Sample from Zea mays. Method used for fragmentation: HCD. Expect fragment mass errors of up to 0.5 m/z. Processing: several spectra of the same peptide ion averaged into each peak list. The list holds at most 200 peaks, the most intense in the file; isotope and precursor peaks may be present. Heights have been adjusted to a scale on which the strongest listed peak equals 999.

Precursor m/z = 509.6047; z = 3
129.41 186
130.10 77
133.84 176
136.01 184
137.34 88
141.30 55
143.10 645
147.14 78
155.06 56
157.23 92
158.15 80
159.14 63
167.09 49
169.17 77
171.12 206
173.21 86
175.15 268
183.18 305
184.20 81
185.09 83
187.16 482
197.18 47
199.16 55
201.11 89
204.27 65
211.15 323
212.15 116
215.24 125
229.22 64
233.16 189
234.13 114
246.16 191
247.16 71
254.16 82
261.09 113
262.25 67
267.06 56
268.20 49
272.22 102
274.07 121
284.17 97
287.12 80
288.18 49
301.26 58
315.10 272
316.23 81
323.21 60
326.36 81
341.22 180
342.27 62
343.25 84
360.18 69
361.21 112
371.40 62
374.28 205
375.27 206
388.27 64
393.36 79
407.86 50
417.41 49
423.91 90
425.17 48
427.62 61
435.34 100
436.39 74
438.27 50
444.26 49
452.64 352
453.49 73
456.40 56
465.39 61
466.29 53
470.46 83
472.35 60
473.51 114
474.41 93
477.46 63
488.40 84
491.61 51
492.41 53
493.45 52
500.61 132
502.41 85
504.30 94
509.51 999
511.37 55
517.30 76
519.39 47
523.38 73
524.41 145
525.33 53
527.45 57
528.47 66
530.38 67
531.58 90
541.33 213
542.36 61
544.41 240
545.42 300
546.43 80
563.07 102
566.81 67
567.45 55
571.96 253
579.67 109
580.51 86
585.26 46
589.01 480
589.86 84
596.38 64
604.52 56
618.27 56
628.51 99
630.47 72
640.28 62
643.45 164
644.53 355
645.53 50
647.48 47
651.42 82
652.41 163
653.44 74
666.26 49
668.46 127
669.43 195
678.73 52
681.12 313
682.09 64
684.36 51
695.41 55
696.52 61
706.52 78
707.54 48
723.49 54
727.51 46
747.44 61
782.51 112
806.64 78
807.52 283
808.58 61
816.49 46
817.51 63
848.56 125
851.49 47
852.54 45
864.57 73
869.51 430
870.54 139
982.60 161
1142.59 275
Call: AVTIC[+57.0215]LSIQAEHGK (99%)
Elemental formula: C65H111N19O21S; Calculated mass: 1525.7923 Da; Backbone bonds with an ion: 11 of 13
Labelled peaks: 147.14 y1 | 204.27 y2 | 341.22 y3 | 541.33 y5 | 669.43 y6 | 782.51 y7 | 869.51 y8 | 435.34 y8^2 | 982.60 y9 | 1142.59 y10 | 571.96 y10^2 | 628.51 y11^2 | 171.12 b2 | 272.22 b3 | 545.42 b5 | 130.10 y1-NH3 | 187.16 y2-NH3 | 323.21 y3-H2O | 651.42 y6-H2O | 851.49 y8-H2O | 254.16 b3-H2O | 727.51 b7-H2O | 143.10 a2 | 542.36 y5 iso1 | 546.43 b5 iso1 | 870.54 y8 iso1